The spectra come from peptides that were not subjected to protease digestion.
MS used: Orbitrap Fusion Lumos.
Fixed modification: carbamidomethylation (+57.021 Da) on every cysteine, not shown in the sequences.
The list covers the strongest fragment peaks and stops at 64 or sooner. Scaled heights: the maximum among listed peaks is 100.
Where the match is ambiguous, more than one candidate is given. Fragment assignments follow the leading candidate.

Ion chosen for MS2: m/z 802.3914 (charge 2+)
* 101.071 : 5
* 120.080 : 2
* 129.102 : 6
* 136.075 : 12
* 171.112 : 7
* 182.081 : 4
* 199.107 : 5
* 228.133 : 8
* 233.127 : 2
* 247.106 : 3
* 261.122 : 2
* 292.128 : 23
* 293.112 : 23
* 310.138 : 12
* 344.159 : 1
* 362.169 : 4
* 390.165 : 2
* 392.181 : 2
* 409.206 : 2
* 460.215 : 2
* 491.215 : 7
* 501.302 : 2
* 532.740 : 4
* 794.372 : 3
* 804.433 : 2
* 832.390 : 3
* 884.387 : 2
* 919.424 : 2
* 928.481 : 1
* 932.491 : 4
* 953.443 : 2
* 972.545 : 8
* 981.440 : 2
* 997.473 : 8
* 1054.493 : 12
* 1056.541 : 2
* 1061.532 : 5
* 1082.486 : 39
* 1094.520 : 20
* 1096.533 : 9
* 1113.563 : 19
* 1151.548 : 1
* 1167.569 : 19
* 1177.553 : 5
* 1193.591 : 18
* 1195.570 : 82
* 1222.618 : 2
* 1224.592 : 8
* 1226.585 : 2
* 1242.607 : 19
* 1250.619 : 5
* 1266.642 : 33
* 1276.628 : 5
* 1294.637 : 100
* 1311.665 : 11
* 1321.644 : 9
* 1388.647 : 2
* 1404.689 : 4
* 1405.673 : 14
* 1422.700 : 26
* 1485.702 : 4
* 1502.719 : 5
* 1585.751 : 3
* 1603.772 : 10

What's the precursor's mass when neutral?
The neutral mass is 1602.768 Da, from (m/z − 1.00728) × 2.

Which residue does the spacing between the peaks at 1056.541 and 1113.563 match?
A gap of 57.022 fits glycine (G), residue mass 57.021.

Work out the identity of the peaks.
y1 = 182.081 | y2 = 310.138 | y3 = 409.206 | y7 = 928.481 | y8 = 1056.541 | y9 = 1113.563 | y10 = 1242.607 | y11 = 1405.673 | y12 = 1502.719 | b2 = 199.107 | b3 = 362.169 | b4 = 491.215 | b7 = 832.390 | b8 = 919.424 | b8++ = 460.215 | b9 = 1082.486 | b10 = 1195.570 | b11 = 1294.637 | b12 = 1422.700 | y2-H2O = 292.128 | y2-NH3 = 293.112 | y3-NH3 = 392.181 | y9-NH3 = 1096.533 | y10-H2O = 1224.592 | y11-NH3 = 1388.647 | y12-NH3 = 1485.702 | b3-H2O = 344.159 | b9-H2O++ = 532.740 | b10-H2O = 1177.553 | b11-H2O = 1276.628 | b12-H2O = 1404.689 | a2 = 171.112 | a9 = 1054.493 | a10 = 1167.569 | a11 = 1266.642 | prec = 1603.772 | internal VQ = 228.133 | internal PY-CO = 233.127 | internal PY = 261.122 | internal PYE = 390.165 | imm. Q = 101.071 | imm. Y = 136.075

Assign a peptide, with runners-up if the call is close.
TPYEGQRSYLVQY, 99%

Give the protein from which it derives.
Regulator of nonsense transcripts 1 (UPF1, Q92900, Homo sapiens), residues 805 to 817.

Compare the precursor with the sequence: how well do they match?
The error is +0.3 ppm relative to the theoretical m/z of 802.3912.